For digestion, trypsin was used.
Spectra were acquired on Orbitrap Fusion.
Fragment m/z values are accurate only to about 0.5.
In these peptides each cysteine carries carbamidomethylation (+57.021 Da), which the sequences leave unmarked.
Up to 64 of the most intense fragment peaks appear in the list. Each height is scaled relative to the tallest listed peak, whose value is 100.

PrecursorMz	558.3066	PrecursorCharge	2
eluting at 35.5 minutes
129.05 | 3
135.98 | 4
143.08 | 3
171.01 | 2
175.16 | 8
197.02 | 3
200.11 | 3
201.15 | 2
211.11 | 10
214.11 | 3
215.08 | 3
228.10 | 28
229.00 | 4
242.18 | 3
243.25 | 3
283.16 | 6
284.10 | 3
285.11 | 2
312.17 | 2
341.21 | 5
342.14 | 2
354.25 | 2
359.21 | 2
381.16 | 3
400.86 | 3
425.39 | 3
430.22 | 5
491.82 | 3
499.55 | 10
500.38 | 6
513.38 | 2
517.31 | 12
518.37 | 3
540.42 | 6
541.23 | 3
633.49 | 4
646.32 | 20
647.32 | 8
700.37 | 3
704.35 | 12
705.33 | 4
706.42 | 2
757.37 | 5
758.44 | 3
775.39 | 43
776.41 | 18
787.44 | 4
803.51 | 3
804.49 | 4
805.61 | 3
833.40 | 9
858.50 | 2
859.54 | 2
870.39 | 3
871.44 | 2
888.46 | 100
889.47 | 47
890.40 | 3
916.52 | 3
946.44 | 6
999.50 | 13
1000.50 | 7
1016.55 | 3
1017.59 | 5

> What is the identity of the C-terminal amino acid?
R, that is, arginine.

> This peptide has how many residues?
10 residues in total.

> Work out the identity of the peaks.
175.16 is y1 +R; 359.21 is y3 +AL; 430.22 is y4 +A; 517.31 is y5 +S; 646.32 is y6 +E; 775.39 is y7 +E; 888.46 is y8 +L; 1016.55 is y9 +Q; 228.10 is b2 +VQ; 870.39 is y8-H2O; 999.50 is y9-NH3; 211.11 is b2-NH3; 200.11 is a2; 518.37 is y5 isotope; 647.32 is y6 isotope; 776.41 is y7 isotope; 889.47 is y8 isotope; 1000.50 is y9-NH3 isotope

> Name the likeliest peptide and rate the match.
  VQLEESAALR (0.99)

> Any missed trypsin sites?
No site was missed.

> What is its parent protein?
(thale cress) hypothetical protein (AT9943_LOCUS8707, A0A7G2EDV1), residues 1133 to 1142 (shared; other genes: 2).